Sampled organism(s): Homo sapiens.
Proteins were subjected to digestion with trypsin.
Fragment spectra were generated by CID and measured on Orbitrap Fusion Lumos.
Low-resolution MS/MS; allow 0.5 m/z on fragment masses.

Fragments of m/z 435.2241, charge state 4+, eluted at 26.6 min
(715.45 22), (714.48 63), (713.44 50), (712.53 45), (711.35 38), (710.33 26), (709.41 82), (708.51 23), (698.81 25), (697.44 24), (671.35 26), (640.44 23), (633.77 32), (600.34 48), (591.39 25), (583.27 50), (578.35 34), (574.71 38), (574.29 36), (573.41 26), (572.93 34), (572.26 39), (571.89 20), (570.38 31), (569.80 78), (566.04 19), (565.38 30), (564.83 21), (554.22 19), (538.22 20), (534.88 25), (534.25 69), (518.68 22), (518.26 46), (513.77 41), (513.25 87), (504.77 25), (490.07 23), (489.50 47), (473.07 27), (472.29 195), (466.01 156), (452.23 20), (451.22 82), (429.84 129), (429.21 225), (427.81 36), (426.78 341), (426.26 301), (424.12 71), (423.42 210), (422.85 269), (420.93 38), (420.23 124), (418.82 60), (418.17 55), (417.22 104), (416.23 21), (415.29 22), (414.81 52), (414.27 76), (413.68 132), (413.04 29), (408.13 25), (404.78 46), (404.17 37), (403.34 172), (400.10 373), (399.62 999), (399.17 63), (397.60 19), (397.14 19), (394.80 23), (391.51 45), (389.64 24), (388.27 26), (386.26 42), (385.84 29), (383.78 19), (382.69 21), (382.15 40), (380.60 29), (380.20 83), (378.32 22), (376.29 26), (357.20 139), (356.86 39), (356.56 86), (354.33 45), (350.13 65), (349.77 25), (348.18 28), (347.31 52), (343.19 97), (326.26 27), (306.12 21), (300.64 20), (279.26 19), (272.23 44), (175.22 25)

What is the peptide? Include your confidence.
[TMTpro]-DHRPPC[Carbamidomethyl]AQEAPR
Confidence: 0.99
Close rivals: none

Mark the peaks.
  272.23 y2
  343.19 y3
  472.29 y4
  600.34 y5
  671.35 y6
  513.25 y9++
  420.23 b1
  713.44 b3
  357.20 b3++
  466.01 b9+++

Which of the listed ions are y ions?
y2, y3, y4, y5, y6 and y9.

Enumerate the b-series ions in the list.
b1, b3 and b9.

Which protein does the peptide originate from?
Sequestosome-1 (SQSTM1, Q13501), residues 108 to 119.